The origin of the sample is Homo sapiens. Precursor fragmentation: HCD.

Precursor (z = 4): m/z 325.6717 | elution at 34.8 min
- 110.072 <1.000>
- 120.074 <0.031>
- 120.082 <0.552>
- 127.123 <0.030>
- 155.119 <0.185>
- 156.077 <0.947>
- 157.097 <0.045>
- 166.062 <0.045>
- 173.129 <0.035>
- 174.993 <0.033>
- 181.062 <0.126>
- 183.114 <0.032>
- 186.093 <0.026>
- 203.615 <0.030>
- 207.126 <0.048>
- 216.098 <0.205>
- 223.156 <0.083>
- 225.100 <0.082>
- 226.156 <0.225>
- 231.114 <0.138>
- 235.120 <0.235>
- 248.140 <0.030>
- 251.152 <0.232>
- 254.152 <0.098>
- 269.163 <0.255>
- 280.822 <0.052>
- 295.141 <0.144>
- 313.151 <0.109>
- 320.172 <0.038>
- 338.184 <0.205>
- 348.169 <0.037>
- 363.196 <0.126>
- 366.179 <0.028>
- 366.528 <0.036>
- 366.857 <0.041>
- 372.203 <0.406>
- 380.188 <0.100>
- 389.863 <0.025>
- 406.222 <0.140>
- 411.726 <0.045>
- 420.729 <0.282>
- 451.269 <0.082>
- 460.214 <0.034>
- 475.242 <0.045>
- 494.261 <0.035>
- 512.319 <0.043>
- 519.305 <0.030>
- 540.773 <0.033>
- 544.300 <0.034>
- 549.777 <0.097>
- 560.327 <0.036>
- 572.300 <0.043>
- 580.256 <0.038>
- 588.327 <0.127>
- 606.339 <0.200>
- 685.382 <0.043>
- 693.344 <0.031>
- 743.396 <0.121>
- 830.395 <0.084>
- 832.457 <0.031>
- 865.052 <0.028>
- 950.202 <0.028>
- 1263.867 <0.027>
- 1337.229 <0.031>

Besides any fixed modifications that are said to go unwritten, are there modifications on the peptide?
No modification to report.

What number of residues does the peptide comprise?
11 residues long.

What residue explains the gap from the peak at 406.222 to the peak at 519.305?
The step is 113.083; leucine or isoleucine (L/I) has residue mass 113.084 and matches it.

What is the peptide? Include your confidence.
PSQFPHSLHLH
Match confidence: 0.99
Also possible: none found

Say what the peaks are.
110.072 → immonium H
120.082 → immonium F
156.077 → y1
157.097 → a2
203.615 → y3++
207.126 → int(PH-CO)
216.098 → int(SQ)
225.100 → int(HS)
235.120 → int(PH)
251.152 → y2-H2O
269.163 → y2
280.822 → y7+++
295.141 → b3-H2O
313.151 → b3
320.172 → int(HSL-H2O)
338.184 → int(HSL)
363.196 → y6-H2O++
372.203 → y6++
406.222 → y3
411.726 → y7-H2O++
420.729 → y7++
451.269 → int(SLHL)
475.242 → int(HSLH)
494.261 → y8++
519.305 → y4
549.777 → y9-NH3++
572.300 → int(PHSLH)
588.327 → y5-H2O
606.339 → y5
685.382 → int(PHSLHL)
743.396 → y6

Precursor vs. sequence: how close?
Expected m/z 325.6703; deviation +4.4 ppm.

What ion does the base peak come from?
mz=110.072; ion=immonium H; description=the immonium ion of histidine